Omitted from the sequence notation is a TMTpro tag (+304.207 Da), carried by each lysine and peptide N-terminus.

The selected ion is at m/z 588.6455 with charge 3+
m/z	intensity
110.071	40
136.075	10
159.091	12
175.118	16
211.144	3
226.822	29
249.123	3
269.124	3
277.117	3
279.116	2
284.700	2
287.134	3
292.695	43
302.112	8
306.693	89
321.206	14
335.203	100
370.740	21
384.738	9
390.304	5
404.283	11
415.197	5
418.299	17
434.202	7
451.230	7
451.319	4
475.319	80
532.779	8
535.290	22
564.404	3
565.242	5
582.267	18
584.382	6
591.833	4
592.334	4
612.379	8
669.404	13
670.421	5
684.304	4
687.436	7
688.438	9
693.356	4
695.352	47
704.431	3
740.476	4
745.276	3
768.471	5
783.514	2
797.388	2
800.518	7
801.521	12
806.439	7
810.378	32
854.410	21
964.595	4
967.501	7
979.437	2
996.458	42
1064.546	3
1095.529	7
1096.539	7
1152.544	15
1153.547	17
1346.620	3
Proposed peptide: LGHGVWDLMFER
Certainty: very strong, 99%
Other candidates: none
Mods: only the fixed ones | Calculated monoisotopic mass: 1762.9150 Da | Mass error: -0.2 ppm | Intensity explained: 73% | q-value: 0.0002 | Stretches of unproven order: F10-E11
Peak assignments: 110.071: imm(H) | 159.091: imm(W) | 175.118: y1+ | 249.123: internal FE-CO | 277.117: internal FE | 279.116: internal MF | 287.134: y2-NH3+ | 302.112: internal WD | 306.693: b3++ | 335.203: b4++ | 384.738: b5++ | 390.304: a1+ | 415.197: internal WDL | 418.299: b1+ | 434.202: y3-NH3+ | 451.230: y3+ | 475.319: b2+ | 535.290: b7++ | 565.242: y4-NH3+ | 582.267: y4+ | 584.382: a3+ | 591.833: b8++ | 592.334: b8++ isotope | 612.379: b3+ | 669.404: b4+ | 695.352: y5+ | 740.476: a5+ | 768.471: b5+ | 810.378: y6+ | 979.437: y7-NH3+ | 996.458: y7+ | 1095.529: y8+ | 1096.539: y8+ isotope | 1152.544: y9+ | 1153.547: y9+ isotope | 1346.620: y11+

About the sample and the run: Digest: trypsin. Measurements were performed with Orbitrap Fusion Lumos as the instrument.